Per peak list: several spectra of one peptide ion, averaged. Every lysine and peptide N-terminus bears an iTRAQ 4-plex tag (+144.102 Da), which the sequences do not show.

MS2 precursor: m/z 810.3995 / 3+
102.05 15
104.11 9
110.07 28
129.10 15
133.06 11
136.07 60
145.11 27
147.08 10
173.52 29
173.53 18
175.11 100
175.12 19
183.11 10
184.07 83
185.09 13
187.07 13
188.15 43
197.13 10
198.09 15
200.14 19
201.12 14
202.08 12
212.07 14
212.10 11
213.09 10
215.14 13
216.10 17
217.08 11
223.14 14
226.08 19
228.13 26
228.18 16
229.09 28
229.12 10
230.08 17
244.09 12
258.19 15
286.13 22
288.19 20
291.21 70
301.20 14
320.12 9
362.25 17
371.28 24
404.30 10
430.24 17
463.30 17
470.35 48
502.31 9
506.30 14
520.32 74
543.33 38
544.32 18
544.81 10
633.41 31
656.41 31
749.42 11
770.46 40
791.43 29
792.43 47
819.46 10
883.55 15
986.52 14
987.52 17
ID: LIVWNINTDDDS[Phospho]GEIGTAK
Match probability: 0.60
Runners-up: LIVWNINT[Phospho]DDDSGEIGTAK 0.40
Localization is not certain.
Peak assignments for the first candidate:
520.32 y4
291.21 y1
470.35 b3
770.46 b5
656.41 b4
633.41 y5
145.11 intact tag
371.28 b2
362.25 y2
463.30 y3
258.19 b1
102.05 immonium E
883.55 b6
223.14 y3-H2O²⁺
819.46 y7
502.31 y4-H2O

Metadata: The specimen is from Plasmodium falciparum. Which fragmentation method? HCD.